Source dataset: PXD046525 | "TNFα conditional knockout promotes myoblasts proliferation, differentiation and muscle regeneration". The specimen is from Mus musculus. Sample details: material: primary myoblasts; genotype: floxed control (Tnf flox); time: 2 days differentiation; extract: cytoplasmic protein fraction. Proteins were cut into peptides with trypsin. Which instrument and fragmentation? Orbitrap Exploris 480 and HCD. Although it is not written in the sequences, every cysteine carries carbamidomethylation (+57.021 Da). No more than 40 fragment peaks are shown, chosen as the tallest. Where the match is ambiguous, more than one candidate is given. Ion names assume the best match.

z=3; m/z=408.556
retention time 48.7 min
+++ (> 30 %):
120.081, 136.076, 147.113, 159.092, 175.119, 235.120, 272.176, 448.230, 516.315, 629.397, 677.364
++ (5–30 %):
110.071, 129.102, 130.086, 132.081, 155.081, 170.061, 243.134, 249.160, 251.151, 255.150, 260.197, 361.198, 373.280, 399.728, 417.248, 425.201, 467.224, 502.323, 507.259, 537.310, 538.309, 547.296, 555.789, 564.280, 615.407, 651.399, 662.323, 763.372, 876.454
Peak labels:
y1: 175.119
y2: 361.198
y3: 448.230
y4: 547.296
y5: 662.323
y6: 763.372
y7: 876.454
y8++: 507.259
y9++: 555.789
b6: 677.364
internal-HITD: 467.224
internal-PHITD: 564.280
imm H: 110.071
imm W: 159.092
What it could be:
* LPHITDVSWR (confidence 99%)
Chemical formula: C56H86N16O15
Cleavages seen: 9 of 9
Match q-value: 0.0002
Taxon: Mus musculus
Cleavage: one end was not made by the enzyme
Residues the ladder does not order: none